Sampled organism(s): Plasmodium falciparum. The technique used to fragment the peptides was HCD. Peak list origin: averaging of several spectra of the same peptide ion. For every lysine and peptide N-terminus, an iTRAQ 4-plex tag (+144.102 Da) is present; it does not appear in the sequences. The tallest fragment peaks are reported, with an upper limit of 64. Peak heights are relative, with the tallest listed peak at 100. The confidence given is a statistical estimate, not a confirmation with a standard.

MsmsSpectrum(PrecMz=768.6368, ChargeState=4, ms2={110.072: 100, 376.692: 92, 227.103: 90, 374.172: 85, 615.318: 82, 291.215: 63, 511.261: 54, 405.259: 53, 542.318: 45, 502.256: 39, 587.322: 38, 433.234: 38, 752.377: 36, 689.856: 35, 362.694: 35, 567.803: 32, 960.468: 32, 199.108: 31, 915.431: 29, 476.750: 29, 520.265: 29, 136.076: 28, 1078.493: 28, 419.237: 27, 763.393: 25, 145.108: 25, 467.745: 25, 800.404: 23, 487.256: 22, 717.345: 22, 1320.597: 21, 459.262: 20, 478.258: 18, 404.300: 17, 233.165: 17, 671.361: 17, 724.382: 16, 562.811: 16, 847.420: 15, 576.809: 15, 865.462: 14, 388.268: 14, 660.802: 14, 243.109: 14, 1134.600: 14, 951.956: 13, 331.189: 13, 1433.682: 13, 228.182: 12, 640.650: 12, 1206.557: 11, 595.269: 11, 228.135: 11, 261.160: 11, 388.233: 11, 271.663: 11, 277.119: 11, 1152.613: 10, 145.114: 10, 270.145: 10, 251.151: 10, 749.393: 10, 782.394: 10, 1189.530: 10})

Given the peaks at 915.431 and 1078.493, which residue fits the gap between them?
Observed 163.062, residue mass 163.063, matched to tyrosine (Y).

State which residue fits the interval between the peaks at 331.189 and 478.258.
A gap of 147.069 fits phenylalanine (F), residue mass 147.068.

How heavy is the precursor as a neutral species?
Subtract 1.00728 from the m/z and multiply the result by 4: 3070.518 Da.

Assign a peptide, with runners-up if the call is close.
WFHHISSLPEFILNQYDEEHNK
Match confidence: very strong

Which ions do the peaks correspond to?
110.072: imm H; 136.076: imm Y; 145.108: whole tag; 199.108: internal PE-CO; 227.103: internal PE; 228.135: internal LN; 233.165: internal FI-CO; 243.109: internal NQ; 251.151: internal HI; 261.160: internal FI; 271.663: y3²⁺; 277.119: internal EF; 291.215: y1; 331.189: b1; 374.172: internal PEF; 376.692: b4²⁺; 388.233: y2-NH3; 405.259: y2; 433.234: b5²⁺; 467.745: b6-H2O²⁺; 476.750: b6²⁺; 478.258: b2; 487.256: internal LPEF; 511.261: b7-H2O²⁺; 520.265: b7²⁺; 542.318: y3; 567.803: b8-H2O²⁺; 576.809: b8²⁺; 587.322: a3; 595.269: y8-NH3²⁺; 615.318: b3; 640.650: y14³⁺; 660.802: y9²⁺; 671.361: y4; 689.856: b10²⁺; 717.345: y10²⁺; 724.382: a4; 752.377: b4; 763.393: b11²⁺; 782.394: y5-H2O; 800.404: y5; 847.420: y12²⁺; 865.462: b5; 915.431: y6; 951.956: y14-NH3²⁺; 960.468: y14²⁺; 1078.493: y7; 1134.600: b8-H2O; 1152.613: b8; 1189.530: y8-NH3; 1206.557: y8; 1320.597: y9; 1433.682: y10

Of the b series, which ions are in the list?
b1, b2, b3, b4, b5, b6, b7, b8, b10 and b11.

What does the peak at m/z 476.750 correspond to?
The peak at m/z 476.750 belongs to b6²⁺, i.e. the first 6 residues (WFHHIS), charge 2+.

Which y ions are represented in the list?
y1, y2, y3, y4, y5, y6, y7, y8, y9, y10, y12 and y14.